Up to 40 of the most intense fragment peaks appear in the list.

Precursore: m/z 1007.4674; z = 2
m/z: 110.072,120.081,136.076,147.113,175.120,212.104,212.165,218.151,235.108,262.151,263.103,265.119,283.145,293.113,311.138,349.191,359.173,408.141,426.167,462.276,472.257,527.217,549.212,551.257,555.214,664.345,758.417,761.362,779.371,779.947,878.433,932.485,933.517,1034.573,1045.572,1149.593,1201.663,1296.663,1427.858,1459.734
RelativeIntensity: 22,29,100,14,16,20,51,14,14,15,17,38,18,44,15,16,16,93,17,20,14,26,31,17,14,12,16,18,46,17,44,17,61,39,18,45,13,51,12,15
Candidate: YEDFYFDTPNFLLMAK 99%
Mods: none
Precursor mass error: -1.4 ppm
Share of listed intensity explained: 67%
Backbone bonds with an ion: 11 of 15
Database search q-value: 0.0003
Protein: CYTH domain-containing protein (Tb10.61.1110, Q387X8)
Location: 35-50
Organism: Trypanosoma brucei
Precursor neutral mass: 2012.920 Da
Order not shown by the fragments: Y1-E2, P9-L12
Matched peaks:
imm(F): 120.081
imm(Y): 136.076
y1: 147.113
internal PN: 212.104
y2: 218.151
internal DF-CO: 235.108
internal DF: 263.103
a2: 265.119
internal FY-CO: 283.145
b2: 293.113
internal FY: 311.138
y3: 349.191
internal PNF: 359.173
b3: 408.141
internal DFY: 426.167
y4: 462.276
internal PNFL: 472.257
a4: 527.217
b4: 555.214
y8: 933.517
y9: 1034.573
y10: 1149.593
y11: 1296.663
y12: 1459.734

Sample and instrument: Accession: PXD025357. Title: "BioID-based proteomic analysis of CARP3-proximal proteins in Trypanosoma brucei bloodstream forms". Sample species: Trypanosoma brucei. Enzymatic digestion was performed using trypsin. Instrument | Q Exactive. Peaks come from MaxQuant's processed lists, in which most multiply charged fragments are given as 1+.